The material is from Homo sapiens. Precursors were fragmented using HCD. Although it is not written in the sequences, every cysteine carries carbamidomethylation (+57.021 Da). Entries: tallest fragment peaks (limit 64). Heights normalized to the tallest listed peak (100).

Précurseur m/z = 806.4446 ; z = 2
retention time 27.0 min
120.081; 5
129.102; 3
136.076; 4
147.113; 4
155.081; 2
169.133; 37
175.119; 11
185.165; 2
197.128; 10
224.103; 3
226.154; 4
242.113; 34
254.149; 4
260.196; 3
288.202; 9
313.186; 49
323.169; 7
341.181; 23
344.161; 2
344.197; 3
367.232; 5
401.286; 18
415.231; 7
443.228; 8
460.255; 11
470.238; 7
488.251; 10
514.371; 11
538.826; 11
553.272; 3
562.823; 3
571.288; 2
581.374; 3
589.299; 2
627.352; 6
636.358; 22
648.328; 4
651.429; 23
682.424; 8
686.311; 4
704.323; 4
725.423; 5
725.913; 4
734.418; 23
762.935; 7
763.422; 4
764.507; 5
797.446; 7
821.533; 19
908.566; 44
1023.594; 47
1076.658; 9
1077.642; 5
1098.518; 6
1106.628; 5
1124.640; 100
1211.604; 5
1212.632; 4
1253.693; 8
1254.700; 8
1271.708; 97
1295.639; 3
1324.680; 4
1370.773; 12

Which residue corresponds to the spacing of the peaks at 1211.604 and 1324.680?
For a gap of 113.076, the match is leucine or isoleucine (L/I), with residue mass 113.084.

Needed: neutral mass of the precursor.
The expression (m/z − 1.00728) × 2 evaluates to 1610.875 Da.

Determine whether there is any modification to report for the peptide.
No modification to report.

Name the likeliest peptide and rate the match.
SGPVFTDSGIHIILR
Reliability: secure

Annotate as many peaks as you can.
175.119 (y1), 288.202 (y2), 401.286 (y3), 514.371 (y4), 651.429 (y5), 764.507 (y6), 821.533 (y7), 908.566 (y8), 1023.594 (y9), 1124.640 (y10), 562.823 (y10++), 1271.708 (y11), 636.358 (y11++), 1370.773 (y12), 734.418 (y13++), 762.935 (y14++), 242.113 (b3), 341.181 (b4), 488.251 (b5), 589.299 (b6), 704.323 (b7), 1098.518 (b11), 1211.604 (b12), 1324.680 (b13), 1106.628 (y10-H2O), 1253.693 (y11-H2O), 627.352 (y11-H2O++), 224.103 (b3-H2O), 323.169 (b4-H2O), 470.238 (b5-H2O), 571.288 (b6-H2O), 686.311 (b7-H2O), 313.186 (a4), 460.255 (a5), 797.446 (parent-H2O++), 155.081 (int. GP), 169.133 (int. PV-CO), 197.128 (int. PV), 254.149 (int. GPV), 344.197 (int. PVF), 120.081 (imm(F)), 1254.700 (y11-H2O iso1)

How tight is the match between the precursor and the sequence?
m/z calculated: 806.4463. Resulting error: -2.1 ppm.

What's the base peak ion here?
The peak at m/z 1124.640 comes from y10, that is, the last 10 residues (TDSGIHIILR), charge 1+.